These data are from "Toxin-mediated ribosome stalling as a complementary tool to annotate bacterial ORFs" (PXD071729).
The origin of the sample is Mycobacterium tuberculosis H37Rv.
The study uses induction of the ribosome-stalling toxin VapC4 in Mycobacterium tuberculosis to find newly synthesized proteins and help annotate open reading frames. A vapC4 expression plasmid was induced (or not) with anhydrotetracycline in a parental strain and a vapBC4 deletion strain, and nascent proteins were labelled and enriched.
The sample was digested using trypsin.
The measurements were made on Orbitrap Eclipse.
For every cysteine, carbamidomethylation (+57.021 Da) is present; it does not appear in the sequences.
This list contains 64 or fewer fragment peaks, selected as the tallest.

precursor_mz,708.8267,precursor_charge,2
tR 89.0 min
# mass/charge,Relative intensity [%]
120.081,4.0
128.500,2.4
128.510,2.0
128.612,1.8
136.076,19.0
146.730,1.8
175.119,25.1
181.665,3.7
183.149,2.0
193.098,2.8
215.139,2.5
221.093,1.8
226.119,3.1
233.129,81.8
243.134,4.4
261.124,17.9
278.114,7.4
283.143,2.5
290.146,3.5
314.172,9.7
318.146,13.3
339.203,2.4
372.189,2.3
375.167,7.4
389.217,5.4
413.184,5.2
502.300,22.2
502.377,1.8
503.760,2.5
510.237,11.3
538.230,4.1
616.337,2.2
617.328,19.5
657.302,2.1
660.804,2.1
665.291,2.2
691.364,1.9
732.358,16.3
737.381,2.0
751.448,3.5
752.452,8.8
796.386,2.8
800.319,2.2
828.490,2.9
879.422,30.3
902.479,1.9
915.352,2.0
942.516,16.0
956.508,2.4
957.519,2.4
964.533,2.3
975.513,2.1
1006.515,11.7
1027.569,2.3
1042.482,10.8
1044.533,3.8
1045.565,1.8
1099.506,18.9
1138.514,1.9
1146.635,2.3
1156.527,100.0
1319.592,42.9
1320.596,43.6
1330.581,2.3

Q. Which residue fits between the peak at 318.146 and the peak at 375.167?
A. The spacing of 57.021 matches glycine (G), whose residue mass is 57.021.

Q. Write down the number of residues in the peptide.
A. Residues: 12.

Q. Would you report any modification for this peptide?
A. Modifications to report: none.

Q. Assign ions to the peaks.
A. imm F 120.081; imm Y 136.076; y(1) 175.119; int YG-CO 193.098; int YG 221.093; a(2) 233.129; b(2) 261.124; int YGG 278.114; y(2) 290.146; b(3) 318.146; y(3)-NH3 372.189; b(4) 375.167; y(3) 389.217; y(4) 502.300; a(5) 510.237; b(5) 538.230; y(5) 617.328; y(6) 732.358; b(7) 800.319; y(7) 879.422; b(8) 915.352; y(8) 1042.482; y(9) 1099.506; y(10)-H2O 1138.514; y(10) 1156.527; y(11) 1319.592; y(11) iso1 1320.596

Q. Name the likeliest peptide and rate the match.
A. PYGGYFDDIVDR (0.99)